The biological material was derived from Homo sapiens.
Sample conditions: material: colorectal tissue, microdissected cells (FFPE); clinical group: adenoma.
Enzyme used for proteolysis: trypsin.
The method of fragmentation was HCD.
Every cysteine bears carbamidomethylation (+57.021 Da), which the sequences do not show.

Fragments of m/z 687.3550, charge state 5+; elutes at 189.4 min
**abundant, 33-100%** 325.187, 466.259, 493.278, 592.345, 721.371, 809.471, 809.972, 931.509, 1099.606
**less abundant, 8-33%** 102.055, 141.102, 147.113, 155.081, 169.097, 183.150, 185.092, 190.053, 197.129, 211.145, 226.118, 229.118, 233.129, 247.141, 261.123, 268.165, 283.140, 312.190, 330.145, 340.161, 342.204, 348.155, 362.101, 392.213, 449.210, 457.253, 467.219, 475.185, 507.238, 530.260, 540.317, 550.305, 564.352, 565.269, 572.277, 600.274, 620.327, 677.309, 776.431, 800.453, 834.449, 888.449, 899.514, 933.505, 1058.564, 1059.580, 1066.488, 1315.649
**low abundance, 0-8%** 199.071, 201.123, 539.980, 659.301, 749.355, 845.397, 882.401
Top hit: PVAPQVPSPGGAPGQGPYPYSLSEPAPLTLDTSGK (prob. 0.90)
Theoretical neutral mass: 3431.7249 Da; Bonds covered: 15 of 34; Precursor neutral mass: 3431.739 Da; Stretches of unproven order: P1-V2, P4-Q5, P7-S8, P9-A12, P13-Y18, P19-E24, P25-A26, T32-G34
Peaks accounted for: 102.055 Imm-E, 141.102 internal AP-CO, 147.113 y1, 155.081 internal PG, 169.097 internal AP, 183.150 internal PL-CO, 185.092 internal PS, 197.129 b2, 201.123 internal SL, 211.145 internal PL, 226.118 internal PQ, 229.118 internal LD, 233.129 internal PY-CO, 261.123 internal PY, 268.165 b3, 283.140 internal PGQ, 312.190 internal PLT, 325.187 internal PQV, 330.145 internal PYS-H2O, 340.161 internal PGQG, 348.155 internal PYS, 392.213 y4, 457.253 y9-H2O²⁺, 466.259 y9²⁺, 493.278 b5, 507.238 y5, 550.305 y11²⁺, 564.352 a6, 592.345 b6, 600.274 internal PGQGPY, 620.327 y6, 677.309 internal PYSLSE, 721.371 y7, 776.431 b8, 834.449 y8, 888.449 y17²⁺, 931.509 y9, 1058.564 b12, 1099.606 y11